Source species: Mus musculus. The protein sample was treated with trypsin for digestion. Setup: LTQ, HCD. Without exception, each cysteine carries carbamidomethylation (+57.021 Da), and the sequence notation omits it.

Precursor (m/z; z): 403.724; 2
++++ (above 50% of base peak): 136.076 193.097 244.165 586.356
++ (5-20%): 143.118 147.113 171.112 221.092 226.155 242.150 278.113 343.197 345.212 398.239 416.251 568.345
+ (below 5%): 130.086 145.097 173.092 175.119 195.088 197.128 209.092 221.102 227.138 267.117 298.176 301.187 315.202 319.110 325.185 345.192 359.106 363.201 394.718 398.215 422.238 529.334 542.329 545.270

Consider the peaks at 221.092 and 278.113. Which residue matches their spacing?
Measured gap 57.021 versus residue mass 57.021: a match to glycine (G).

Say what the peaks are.
y1 147.113, y2 244.165, y3 345.212, y4 416.251, y5 529.334, y6 586.356, b2 221.092, b3 278.113, y1-17 130.086, y2-18 226.155, y2-17 227.138, y4-18 398.239, y6-18 568.345, b6-18 545.270, a2 193.097, parent-18^2 394.718, int GI-28 143.118, int AT-28 145.097, int GI 171.112, int AT 173.092, int GIA 242.150, int GIAT 343.197, Imm-Y 136.076

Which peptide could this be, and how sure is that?
GYGIATPK
Certainty: 99%

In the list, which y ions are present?
y1, y2, y3, y4, y5 and y6.

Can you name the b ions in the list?
b2 and b3.